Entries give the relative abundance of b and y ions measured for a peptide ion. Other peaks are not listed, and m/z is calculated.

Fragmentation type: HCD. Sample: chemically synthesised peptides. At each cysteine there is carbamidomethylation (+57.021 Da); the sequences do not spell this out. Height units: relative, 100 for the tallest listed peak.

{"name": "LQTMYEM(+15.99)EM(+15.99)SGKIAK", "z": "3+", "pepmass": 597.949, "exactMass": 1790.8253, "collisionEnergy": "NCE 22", "mz_values": [147.113,218.150,242.150,343.198,440.234,513.752,578.273,603.382,659.805,725.325,766.344,775.849,839.878,879.460], "intensity_values": [2,1,27,3,1,2,3,1,9,12,1,100,9,1], "ann": ["y_1","y_2","b_2","b_3","y_8(2+)","y_9(2+)","y_10(2+)","y_6","y_11(2+)","y_12(2+)","b_6","y_13(2+)","y_14(2+)","y_8"]}

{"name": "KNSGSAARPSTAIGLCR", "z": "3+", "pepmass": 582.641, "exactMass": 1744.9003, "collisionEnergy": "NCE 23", "mz_values": [243.145,330.177,386.707,505.255,545.268,601.327,621.333,636.846,680.362,689.376,706.386,708.872,752.388,786.402,809.410,974.509], "intensity_values": [3,2,4,1,1,1,2,3,4,1,2,7,36,2,100,3], "ann": ["b_2","b_3","b_8(2+)","y_4","b_6","y_11(2+)","b_13(2+)","y_12(2+)","y_13(2+)","y_6","b_15(2+)","y_14(2+)","y_15(2+)","b_16(2+)","y_16(2+)","y_9"]}

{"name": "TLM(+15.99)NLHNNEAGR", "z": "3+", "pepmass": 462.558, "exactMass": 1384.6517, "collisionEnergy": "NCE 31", "mz_values": [175.119,215.139,232.140,303.178,362.174,399.186,432.220,455.728,476.217,512.750,546.263,586.267,589.301,642.809,660.306,797.365,910.449,1024.492], "intensity_values": [6,16,4,15,1,27,7,12,1,23,20,100,1,15,34,31,6,3], "ann": ["y_1","b_2","y_2","y_3","b_3","y_7(2+)","y_4","y_8(2+)","b_4","y_9(2+)","y_5","y_10(2+)","b_5","y_11(2+)","y_6","y_7","y_8","y_9"]}

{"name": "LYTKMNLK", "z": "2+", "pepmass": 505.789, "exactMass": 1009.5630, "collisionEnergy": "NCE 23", "mz_values": [147.113,260.197,277.155,367.715,374.240,378.202,449.247,505.280,506.297,633.375,734.423,751.381,864.465,897.486], "intensity_values": [3,1,11,7,1,2,13,9,100,5,34,1,3,5], "ann": ["y_1","y_2","b_2","y_6(2+)","y_3","b_3","y_7(2+)","y_4","b_4","y_5","y_6","b_6","b_7","y_7"]}

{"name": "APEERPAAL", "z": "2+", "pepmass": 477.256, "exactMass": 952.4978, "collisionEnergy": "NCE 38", "mz_values": [132.102,169.097,203.139,298.140,340.672,371.229,376.190,441.738,527.330,583.283,656.373,680.336,751.373,785.415,822.410,882.468], "intensity_values": [16,12,6,1,13,8,10,23,10,5,45,8,15,100,2,18], "ann": ["y_1","b_2","y_2","b_3","b_6(2+)","y_4","b_7(2+)","y_8(2+)","y_5","b_5","y_6","b_6","b_7","y_7","b_8","y_8"]}

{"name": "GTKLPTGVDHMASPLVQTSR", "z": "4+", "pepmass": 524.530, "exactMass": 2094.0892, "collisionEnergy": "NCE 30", "mz_values": [159.076,175.119,182.103,246.132,262.151,287.171,295.666,363.199,400.255,400.735,432.552,464.903,491.257,503.769,569.290,590.326,604.808,646.347,648.324,696.851,703.410,753.393,802.927,1208.609,1295.641], "intensity_values": [3,6,1,6,9,4,7,42,18,2,1,3,100,2,5,49,10,12,87,10,5,44,5,1,1], "ann": ["b_2","y_1","y_3(2+)","y_4(2+)","y_2","b_3","y_5(2+)","y_3","b_4","y_7(2+)","b_13(3+)","b_14(3+)","y_4","b_10(2+)","b_11(2+)","y_5","b_12(2+)","y_18(3+)","b_13(2+)","b_14(2+)","y_6","b_15(2+)","b_16(2+)","b_12","b_13"]}

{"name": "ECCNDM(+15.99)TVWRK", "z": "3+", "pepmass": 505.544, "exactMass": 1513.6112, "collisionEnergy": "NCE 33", "mz_values": [147.113,245.150,290.081,294.684,303.214,345.208,418.726,476.239,489.293,533.261,588.362,613.276,679.181,689.409,693.292,836.445,927.264,951.472,1065.515], "intensity_values": [26,6,10,6,28,7,24,31,94,55,39,100,5,54,10,15,2,12,5], "ann": ["y_1","y_3(2+)","b_2","y_4(2+)","y_2","y_5(2+)","y_6(2+)","y_7(2+)","y_3","y_8(2+)","y_4","y_9(2+)","b_5","y_5","y_10(2+)","y_6","b_7","y_7","y_8"]}

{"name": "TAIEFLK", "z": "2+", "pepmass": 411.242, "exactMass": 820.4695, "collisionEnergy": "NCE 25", "mz_values": [147.113,173.092,260.197,286.176,325.200,360.718,407.265,415.219,536.308,649.392,720.429], "intensity_values": [12,48,7,2,7,2,15,1,30,100,28], "ann": ["y_1","b_2","y_2","b_3","y_5(2+)","y_6(2+)","y_3","b_4","y_4","y_5","y_6"]}

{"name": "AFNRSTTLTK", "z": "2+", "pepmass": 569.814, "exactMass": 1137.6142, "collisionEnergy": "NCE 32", "mz_values": [147.113,219.113,248.160,361.245,460.762,462.292,489.257,496.762,534.296,576.289,650.372,677.337,778.384,891.468,920.516,992.516], "intensity_values": [96,12,98,13,4,5,9,17,9,5,9,14,67,100,18,47], "ann": ["y_1","b_2","y_2","y_3","y_8(2+)","y_4","b_4","b_9(2+)","y_9(2+)","b_5","y_6","b_6","b_7","b_8","y_8","b_9"]}

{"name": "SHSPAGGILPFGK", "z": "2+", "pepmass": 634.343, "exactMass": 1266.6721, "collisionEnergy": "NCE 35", "mz_values": [147.113,204.134,225.098,269.124,312.130,351.203,409.183,410.719,448.255,478.782,480.220,522.298,561.340,590.827,594.263,707.347,731.445,788.466,820.431,859.504,956.556,1043.588,1064.552], "intensity_values": [10,16,100,1,40,8,1,1,56,3,1,1,10,1,3,6,2,4,6,3,23,11,1], "ann": ["y_1","y_2","b_2","b_6(2+)","b_3","y_3","b_4","b_9(2+)","y_4","y_10(2+)","b_5","y_11(2+)","y_5","y_12(2+)","b_7","b_8","y_7","y_8","b_9","y_9","y_10","y_11","b_11"]}

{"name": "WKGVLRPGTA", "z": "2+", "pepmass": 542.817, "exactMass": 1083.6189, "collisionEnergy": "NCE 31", "mz_values": [191.103,315.182,345.177,372.203,447.769,449.777,471.271,498.293,501.278,584.355,614.362,713.430,740.457,770.452,898.547], "intensity_values": [1,6,4,1,1,18,1,1,3,1,13,5,1,100,8], "ann": ["y_2","b_2","y_4","b_3","b_8(2+)","y_9(2+)","b_4","b_9(2+)","y_5","b_5","y_6","y_7","b_6","y_8","y_9"]}

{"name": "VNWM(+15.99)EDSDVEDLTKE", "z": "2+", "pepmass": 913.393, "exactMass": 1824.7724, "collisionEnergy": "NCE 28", "mz_values": [148.060,214.119,276.155,377.203,400.198,490.287,547.233,605.314,676.276,734.357,791.303,806.838,833.425,863.859,948.452,993.362,1035.484,1092.430,1150.511,1279.554,1426.589,1612.668], "intensity_values": [7,54,55,45,39,26,16,27,10,37,8,100,19,14,17,9,33,9,52,77,45,9], "ann": ["y_1","b_2","y_2","y_3","b_3","y_4","b_4","y_5","b_5","y_6","b_6","y_13(2+)","y_7","y_14(2+)","y_8","b_8","y_9","b_9","y_10","y_11","y_12","y_13"]}

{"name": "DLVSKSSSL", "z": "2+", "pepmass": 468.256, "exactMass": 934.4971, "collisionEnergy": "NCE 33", "mz_values": [132.102,219.134,229.118,306.166,328.187,354.200,393.198,410.742,415.219,521.293,543.314,608.325,630.346,707.393,717.378,804.410], "intensity_values": [15,14,100,2,7,2,5,1,2,26,1,92,1,65,1,1], "ann": ["y_1","y_2","b_2","y_3","b_3","y_7(2+)","y_4","y_8(2+)","b_4","y_5","b_5","y_6","b_6","y_7","b_7","b_8"]}